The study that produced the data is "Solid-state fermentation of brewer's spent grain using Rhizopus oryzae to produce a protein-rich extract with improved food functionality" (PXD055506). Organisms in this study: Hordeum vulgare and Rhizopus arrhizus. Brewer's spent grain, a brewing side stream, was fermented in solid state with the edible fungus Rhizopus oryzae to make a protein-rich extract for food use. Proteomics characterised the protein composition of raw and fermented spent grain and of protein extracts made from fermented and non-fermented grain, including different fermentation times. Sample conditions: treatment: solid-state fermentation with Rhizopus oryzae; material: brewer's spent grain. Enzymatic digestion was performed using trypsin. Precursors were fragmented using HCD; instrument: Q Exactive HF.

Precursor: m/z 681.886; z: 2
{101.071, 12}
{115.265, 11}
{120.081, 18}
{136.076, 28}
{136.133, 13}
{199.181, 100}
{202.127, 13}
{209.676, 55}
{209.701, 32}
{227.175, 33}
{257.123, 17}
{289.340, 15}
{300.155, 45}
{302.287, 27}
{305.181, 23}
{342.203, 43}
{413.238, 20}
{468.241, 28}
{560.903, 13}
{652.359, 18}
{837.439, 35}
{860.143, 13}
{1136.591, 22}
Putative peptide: LLDALGQALYASK
Est. probability: 99%
Matched intensity: 67%; Cleavages seen: 7 of 12; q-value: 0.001; Measured neutral mass: 1361.757 Da
Assignments: 199.18: a(2), 300.16: int LDA, 342.20: b(3), 837.44: y(8), 227.18: b(2), 136.08: immonium Y, 468.24: y(4), 305.18: y(3), 1136.59: y(11), 413.24: b(4), 652.36: y(6), 257.12: int GQA, 101.07: immonium Q